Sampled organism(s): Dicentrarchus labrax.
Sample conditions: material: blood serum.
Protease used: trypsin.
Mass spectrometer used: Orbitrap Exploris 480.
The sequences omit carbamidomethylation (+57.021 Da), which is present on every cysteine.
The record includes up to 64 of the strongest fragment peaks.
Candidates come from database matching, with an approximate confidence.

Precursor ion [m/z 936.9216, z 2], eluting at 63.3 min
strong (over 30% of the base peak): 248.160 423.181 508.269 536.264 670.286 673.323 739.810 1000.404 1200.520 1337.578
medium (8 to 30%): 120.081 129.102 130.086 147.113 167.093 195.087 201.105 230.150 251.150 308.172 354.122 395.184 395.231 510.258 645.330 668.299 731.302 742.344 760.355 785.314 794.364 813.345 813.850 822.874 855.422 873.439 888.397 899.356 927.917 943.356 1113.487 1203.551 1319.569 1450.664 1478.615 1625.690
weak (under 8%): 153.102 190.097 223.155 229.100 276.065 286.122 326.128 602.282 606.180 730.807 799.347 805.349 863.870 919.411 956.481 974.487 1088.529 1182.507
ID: PMGHIHSITNDCDFTK (confidence 99%)
Molecular formula: C79H121N23O26S2; Monoisotopic mass: 1871.8295 Da; Bonds covered: 15 of 15; Measured neutral mass: 1871.829 Da; Peptide ends: one end was not made by the enzyme
Peak annotations: 147.113 (y1), 248.160 (y2), 395.231 (y3), 510.258 (y4), 670.286 (y5), 785.314 (y6), 899.356 (y7), 1000.404 (y8), 1113.487 (y9), 1200.520 (y10), 1337.578 (y11), 1450.664 (y12), 794.364 (y13²⁺), 822.874 (y14²⁺), 888.397 (y15²⁺), 229.100 (b2), 286.122 (b3), 423.181 (b4), 536.264 (b5), 673.323 (b6), 760.355 (b7), 873.439 (b8), 974.487 (b9), 1088.529 (b10), 1203.551 (b11), 602.282 (b11²⁺), 1478.615 (b13), 739.810 (b13²⁺), 1625.690 (b14), 813.345 (b14²⁺), 863.870 (b15²⁺), 129.102 (y1-H2O), 130.086 (y1-NH3), 230.150 (y2-H2O), 1182.507 (y10-H2O), 1319.569 (y11-H2O), 742.344 (b7-H2O), 855.422 (b8-H2O), 956.481 (b9-H2O), 730.807 (b13-H2O²⁺), 731.302 (b13-NH3²⁺), 201.105 (a2), 395.184 (a4), 508.269 (a5), 645.330 (a6), 927.917 (p-H2O²⁺), 167.093 (int. GH-CO), 195.087 (int. GH), 223.155 (int. HI-CO), 251.150 (int. HI), 276.065 (int. DC), 308.172 (int. GHI), 326.128 (int. MGH), 120.081 (imm. F), 813.850 (b14²⁺ isotope)